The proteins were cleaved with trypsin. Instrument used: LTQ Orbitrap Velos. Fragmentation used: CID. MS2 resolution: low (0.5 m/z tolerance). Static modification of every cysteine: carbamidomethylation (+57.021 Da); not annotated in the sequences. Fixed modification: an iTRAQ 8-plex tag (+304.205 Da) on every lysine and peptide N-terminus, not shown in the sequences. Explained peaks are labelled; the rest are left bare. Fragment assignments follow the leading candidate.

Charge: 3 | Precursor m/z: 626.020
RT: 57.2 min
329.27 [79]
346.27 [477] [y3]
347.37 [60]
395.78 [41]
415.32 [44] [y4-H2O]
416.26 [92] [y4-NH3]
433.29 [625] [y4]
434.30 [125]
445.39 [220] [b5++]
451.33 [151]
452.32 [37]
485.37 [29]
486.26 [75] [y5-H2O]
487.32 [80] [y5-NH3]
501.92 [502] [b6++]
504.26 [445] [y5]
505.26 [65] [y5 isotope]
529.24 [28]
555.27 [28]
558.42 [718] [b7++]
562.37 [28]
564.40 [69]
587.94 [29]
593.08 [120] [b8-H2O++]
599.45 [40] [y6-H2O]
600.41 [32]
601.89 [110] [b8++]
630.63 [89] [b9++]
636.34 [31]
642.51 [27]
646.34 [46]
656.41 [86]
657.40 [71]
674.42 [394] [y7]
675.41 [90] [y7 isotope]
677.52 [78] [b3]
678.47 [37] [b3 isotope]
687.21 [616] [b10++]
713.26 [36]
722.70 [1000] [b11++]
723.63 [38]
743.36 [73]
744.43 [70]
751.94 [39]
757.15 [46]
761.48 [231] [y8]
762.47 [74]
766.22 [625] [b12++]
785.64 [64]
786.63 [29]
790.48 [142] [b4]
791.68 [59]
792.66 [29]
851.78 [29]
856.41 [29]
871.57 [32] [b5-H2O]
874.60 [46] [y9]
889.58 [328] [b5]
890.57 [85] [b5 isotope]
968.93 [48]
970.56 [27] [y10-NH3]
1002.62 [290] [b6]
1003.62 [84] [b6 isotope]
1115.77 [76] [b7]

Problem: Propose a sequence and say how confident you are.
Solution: ENEIVLLSGLASGNR 99%

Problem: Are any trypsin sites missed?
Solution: Missed sites: 0.

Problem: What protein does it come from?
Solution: A-kinase anchor protein SPHKAP (Sphkap, P0C6C0, Rattus norvegicus), residues 123 to 137.

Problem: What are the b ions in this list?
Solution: b3, b4, b5, b6, b7, b8, b9, b10, b11 and b12.